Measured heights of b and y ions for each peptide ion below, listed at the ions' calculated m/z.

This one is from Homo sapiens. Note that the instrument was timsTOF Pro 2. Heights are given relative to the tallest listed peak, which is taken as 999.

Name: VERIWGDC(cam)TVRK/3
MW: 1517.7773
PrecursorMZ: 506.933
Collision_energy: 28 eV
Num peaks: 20
332.184 520 y5^2
342.695 712 b5^2
371.206 708 b6^2
385.219 329 b3
402.282 433 y3
418.208 462 y7^2
428.719 475 b7^2
498.303 562 b4
503.330 612 y4
645.840 724 y10^2
663.361 999 y5
684.383 562 b5
686.843 612 b11^2
710.362 275 y11^2
741.404 791 b6
778.388 524 y6
835.409 620 y7
856.431 429 b7
1016.462 204 b8
1021.488 254 y8

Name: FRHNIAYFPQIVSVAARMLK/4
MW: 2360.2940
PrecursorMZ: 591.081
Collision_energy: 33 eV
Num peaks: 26
334.685 548 b5^2
370.204 155 b6^2
441.236 235 b3
451.735 441 b7^2
487.794 494 y9^2
525.269 504 b8^2
547.338 155 y4
555.279 195 b4
573.796 427 b9^2
608.366 444 y11^2
618.376 582 y5
656.892 296 y12^2
668.363 131 b5
689.413 491 y6
694.367 185 b11^2
730.426 999 y13^2
739.400 276 b6
788.481 219 y7
875.513 404 y8
902.463 330 b7
904.019 326 y16^2
974.582 222 y9
1049.532 232 b8
1051.559 81 b18^2
1087.666 282 y10
1312.777 71 y12

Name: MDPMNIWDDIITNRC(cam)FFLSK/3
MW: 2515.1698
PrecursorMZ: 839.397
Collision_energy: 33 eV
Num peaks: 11
247.075 768 b2
347.229 999 y3
589.211 676 b5
702.295 722 b6
757.395 930 y12^2
814.909 599 y13^2
907.948 776 y14^2
964.490 730 y15^2
1021.512 753 y16^2
1135.558 546 y18^2
1172.588 692 y9

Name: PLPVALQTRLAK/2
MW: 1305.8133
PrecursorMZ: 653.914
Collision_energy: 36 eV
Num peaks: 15
211.144 598 b2
308.197 559 b3
407.265 305 b4
478.302 380 b5
588.383 432 y5
591.386 432 b6
716.441 999 y6
820.493 96 b8
829.525 262 y7
900.562 654 y8
999.631 462 y9
1089.678 153 b10
1096.684 750 y10
1160.715 353 b11
1209.768 397 y11

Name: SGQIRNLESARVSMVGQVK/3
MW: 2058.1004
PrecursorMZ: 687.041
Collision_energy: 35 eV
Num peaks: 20
246.181 688 y2
273.119 340 b3
328.677 50 b6^2
374.240 336 y3
385.219 403 b7^2
431.261 206 y4
542.305 424 b5
581.324 311 y11^2
606.826 327 b11^2
748.402 285 y7
759.409 684 y14^2
765.396 445 b14^2
769.432 277 b7
814.930 756 b15^2
843.441 470 b16^2
847.471 290 y8
898.474 327 b8
907.471 789 b17^2
957.005 999 b18^2
958.031 294 y17^2

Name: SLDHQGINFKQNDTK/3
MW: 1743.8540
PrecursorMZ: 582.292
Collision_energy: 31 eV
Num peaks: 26
239.119 386 y4^2
248.160 557 y2
440.730 433 y7^2
453.209 367 b4
477.230 161 y4
497.751 364 y8^2
506.746 66 b9^2
581.268 420 b5
582.804 999 y10^2
605.289 752 y5
634.823 598 b11^2
638.289 168 b6
646.833 440 y11^2
691.844 158 b12^2
715.363 259 y12^2
733.384 275 y6
749.358 582 b13^2
751.373 414 b7
772.876 401 y13^2
799.882 259 b14^2
829.418 215 y14^2
865.416 240 b8
880.452 322 y7
994.495 348 y8
1012.485 177 b9
1140.580 193 b10

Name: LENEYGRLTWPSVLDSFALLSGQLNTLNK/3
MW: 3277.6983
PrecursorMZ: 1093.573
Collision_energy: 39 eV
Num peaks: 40
261.156 577 y2
374.240 373 y3
475.287 504 y4
486.219 388 b4
589.330 684 y5
636.370 553 y12^2
702.414 553 y6
706.304 238 b6
709.904 640 y13^2
753.420 223 y14^2
773.388 534 b13^2
830.473 364 y7
887.444 645 b15^2
887.495 859 y8
930.960 441 b16^2
974.527 834 y9
975.489 451 b8
1004.494 524 b17^2
1009.052 126 y19^2
1040.013 519 b18^2
1076.537 582 b9
1087.611 262 y10
1096.555 999 b19^2
1102.092 470 y20^2
1153.097 519 b20^2
1196.613 262 b21^2
1200.695 388 y11
1225.124 412 b22^2
1262.616 441 b10
1271.732 262 y12
1289.153 349 b23^2
1345.695 582 b24^2
1402.716 446 b25^2
1418.800 281 y13
1446.701 233 b12
1453.240 441 b26^2
1505.832 281 y14
1509.782 102 b27^2
1545.770 407 b13
1566.804 451 b28^2

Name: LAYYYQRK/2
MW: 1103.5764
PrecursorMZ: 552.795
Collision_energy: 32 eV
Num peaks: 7
303.214 196 y2
348.192 327 b3
431.272 345 y3
594.336 880 y4
757.399 999 y5
920.462 915 y6
991.500 595 y7

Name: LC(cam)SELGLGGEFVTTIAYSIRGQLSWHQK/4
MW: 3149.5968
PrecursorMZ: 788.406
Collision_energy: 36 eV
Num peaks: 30
274.122 227 b2
343.174 245 y5^2
361.154 212 b3
412.230 330 y3
490.197 72 b4
603.281 247 b5
626.849 237 y10^2
660.302 285 b6
670.365 222 y11^2
685.342 120 y5
751.897 407 y12^2
773.386 210 b7
787.415 941 y13^2
830.408 197 b8
843.957 395 y14^2
887.429 240 b9
894.481 367 y15^2
945.005 999 y16^2
983.506 97 y8
994.539 220 y17^2
1016.472 400 b10
1068.073 559 y18^2
1161.105 60 y20^2
1163.540 70 b11
1189.616 335 y21^2
1262.609 202 b12
1331.211 255 y24^2
1363.656 157 b13
1464.704 140 b14
1573.823 117 y13

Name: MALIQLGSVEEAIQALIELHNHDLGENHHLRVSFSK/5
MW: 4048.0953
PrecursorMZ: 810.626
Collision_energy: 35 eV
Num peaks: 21
316.169 398 b3
362.211 524 y6^2
429.253 999 b4
487.283 536 y8^2
557.312 284 b5
567.314 410 y5
612.833 341 y10^2
670.396 349 b6
727.417 410 b7
762.408 674 y13^2
814.449 309 b8
973.558 398 y8
1014.001 357 y17^2
1042.560 366 b10
1070.543 313 y18^2
1135.065 329 y19^2
1171.603 203 b11
1242.640 638 b12
1248.149 288 y21^2
1283.667 495 y22^2
1355.724 191 b13

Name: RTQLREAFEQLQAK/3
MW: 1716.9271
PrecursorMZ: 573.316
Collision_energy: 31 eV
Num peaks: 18
218.150 224 y2
258.156 263 b2
328.204 272 b5^2
386.215 208 b3
428.243 265 b7^2
459.293 118 y4
499.299 138 b4
501.778 202 b8^2
532.275 322 y9^2
566.299 406 b9^2
587.351 247 y5
630.328 428 b10^2
686.870 999 b11^2
716.394 129 y6
730.896 236 y12^2
750.900 351 b12^2
786.418 367 b13^2
934.499 190 y8

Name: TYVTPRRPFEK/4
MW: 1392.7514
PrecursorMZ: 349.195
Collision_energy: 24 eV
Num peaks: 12
276.155 399 y2
416.743 385 y6^2
423.224 322 y3
437.748 560 b7^2
465.269 744 y7^2
486.275 999 b8^2
515.793 806 y8^2
520.277 372 y4
559.809 690 b9^2
565.327 645 y9^2
676.378 354 y5
832.479 296 y6